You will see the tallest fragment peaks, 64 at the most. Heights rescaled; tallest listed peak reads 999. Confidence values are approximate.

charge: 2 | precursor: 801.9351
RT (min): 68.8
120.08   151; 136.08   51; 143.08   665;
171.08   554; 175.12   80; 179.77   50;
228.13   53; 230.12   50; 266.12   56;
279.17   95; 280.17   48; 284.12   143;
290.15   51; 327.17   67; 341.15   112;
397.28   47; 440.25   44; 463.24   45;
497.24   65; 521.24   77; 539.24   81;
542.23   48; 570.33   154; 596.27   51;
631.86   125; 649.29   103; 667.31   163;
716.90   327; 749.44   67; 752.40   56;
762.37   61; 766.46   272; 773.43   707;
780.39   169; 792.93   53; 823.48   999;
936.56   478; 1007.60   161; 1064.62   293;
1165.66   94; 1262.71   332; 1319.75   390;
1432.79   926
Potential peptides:
1. GP(+15.99)P(+15.99)GPTGAIGPVGPAGIR (confidence 90%)
Chemical formula: C70H115N21O22
Mass error: +1.9 ppm
Intensity explained: 93%
Cleavages seen: 12 of 17
Species: Danio rerio
Residues the ladder does not order: P11-V12, G13-I17
Assigned peaks:
823.48	y9+
1432.79	y16+
773.43	y17++
143.08	a2+
171.08	b2+
936.56	y10+
1319.75	y15+
1262.71	y14+
716.90	y16++
1064.62	y12+
766.46	y8+
780.39	b9+
667.31	b8+
1007.60	y11+
570.33	y6+
284.12	b3+
631.86	y14++
341.15	b4+
649.29	b8-H2O+
1165.66	y13+
539.24	b6+
175.12	y1+
521.24	b6-H2O+
749.44	y8-NH3+
327.17	int PTGA
497.24	int P(+15.99)GPTGA
762.37	b9-H2O+
266.12	b3-H2O+
752.40	a9+
792.93	p-H2O++
596.27	b7+
230.12	int TGA
440.25	int PTGAI

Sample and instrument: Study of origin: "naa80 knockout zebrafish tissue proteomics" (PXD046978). The sample analysed here came from Danio rerio. Recorded for this sample: material: gut; genotype: wild type. Peptides were produced with trypsin as the protease. The spectra come from Orbitrap Exploris 480, and fragmentation was by HCD.